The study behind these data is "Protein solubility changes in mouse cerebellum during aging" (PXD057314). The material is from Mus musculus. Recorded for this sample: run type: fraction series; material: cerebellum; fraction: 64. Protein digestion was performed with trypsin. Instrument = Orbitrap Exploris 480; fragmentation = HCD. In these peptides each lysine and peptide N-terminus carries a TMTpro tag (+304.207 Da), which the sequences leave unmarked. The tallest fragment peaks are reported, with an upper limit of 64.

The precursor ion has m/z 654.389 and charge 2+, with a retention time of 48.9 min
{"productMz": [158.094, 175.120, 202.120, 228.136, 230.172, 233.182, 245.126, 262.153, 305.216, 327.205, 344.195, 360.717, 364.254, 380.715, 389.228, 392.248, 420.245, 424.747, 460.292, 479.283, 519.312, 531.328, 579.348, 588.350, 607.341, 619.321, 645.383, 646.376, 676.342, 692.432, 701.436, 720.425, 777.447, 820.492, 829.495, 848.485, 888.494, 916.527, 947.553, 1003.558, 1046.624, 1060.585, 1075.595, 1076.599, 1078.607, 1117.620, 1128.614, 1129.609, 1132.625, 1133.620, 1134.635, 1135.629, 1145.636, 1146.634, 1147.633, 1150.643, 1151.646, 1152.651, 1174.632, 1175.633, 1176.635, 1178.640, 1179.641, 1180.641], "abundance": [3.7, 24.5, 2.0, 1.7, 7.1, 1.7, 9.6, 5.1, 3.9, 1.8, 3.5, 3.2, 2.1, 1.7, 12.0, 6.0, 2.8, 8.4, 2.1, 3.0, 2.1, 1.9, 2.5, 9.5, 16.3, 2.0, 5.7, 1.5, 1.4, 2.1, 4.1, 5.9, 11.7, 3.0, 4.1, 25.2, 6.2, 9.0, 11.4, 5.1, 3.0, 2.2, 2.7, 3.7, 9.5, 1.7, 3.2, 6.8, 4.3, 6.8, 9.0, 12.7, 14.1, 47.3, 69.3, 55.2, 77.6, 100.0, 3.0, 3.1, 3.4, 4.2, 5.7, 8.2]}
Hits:
- SSQIGAVVSR 99%
Intensity explained: 26%
Backbone bonds with an ion: 9 of 9
Protein: Pyridoxine-5'-phosphate oxidase (Pnpo, Q91XF0)
Residues whose order the peaks leave open: none
Assigned peaks: 158.094 y1-NH3, 175.120 y1, 228.136 internal GAV, 245.126 y2-NH3, 262.153 y2, 305.216 cleaved tag, 327.205 internal GAVV, 344.195 y3-NH3, 364.254 a1, 392.248 b1, 460.292 y4, 479.283 b2, 531.328 y5, 579.348 a3, 588.350 y6, 607.341 b3, 645.383 prec-H2O++, 692.432 a4, 701.436 y7, 720.425 b4, 777.447 b5, 820.492 a6, 829.495 y8, 848.485 b6, 916.527 y9, 947.553 b7, 1046.624 b8
Likely also present: DVLGSAASGAR (2+, m/z 654.37): 519.312 b2, 619.321 y7, 676.342 y8, 888.494 y10, 1133.620 b10